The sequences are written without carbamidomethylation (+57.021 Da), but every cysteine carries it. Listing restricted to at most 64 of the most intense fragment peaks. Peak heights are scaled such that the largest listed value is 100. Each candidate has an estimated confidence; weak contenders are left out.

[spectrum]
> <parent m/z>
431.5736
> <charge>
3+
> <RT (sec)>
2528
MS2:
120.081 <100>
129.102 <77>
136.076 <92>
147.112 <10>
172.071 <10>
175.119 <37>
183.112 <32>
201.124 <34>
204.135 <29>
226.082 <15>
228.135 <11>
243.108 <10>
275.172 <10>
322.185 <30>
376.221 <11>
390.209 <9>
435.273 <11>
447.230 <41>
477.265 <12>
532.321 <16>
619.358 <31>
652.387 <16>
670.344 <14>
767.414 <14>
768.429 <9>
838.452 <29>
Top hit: LNGAVADAAHVVR [0.90]
Molecular formula: C55H93N19O17
Error: -0.5 ppm
Explained intensity: 15%
Bond coverage: 5 of 12
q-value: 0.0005
Neutral mass: 1291.699 Da
Order not fixed by the main ion series: L1-N2, G3-V5, A8-V12
Peak identities:
* 175.119 = y(1)
* 838.452 = y(8)
* 652.387 = y(6)
* 767.414 = y(7)
* 228.135 = b(2)

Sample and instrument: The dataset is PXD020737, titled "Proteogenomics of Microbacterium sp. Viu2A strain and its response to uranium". Sample species: Microbacterium sp. Proteins separated briefly by SDS-PAGE, excised as polyacrylamide bands, trypsin-digested; peptides analysed by nanoLC-MS/MS on a Q Exactive HF with a 180-min gradient. Experimental condition: strain: Viu2A. The digest was prepared with trypsin. The spectra were recorded on Q Exactive HF.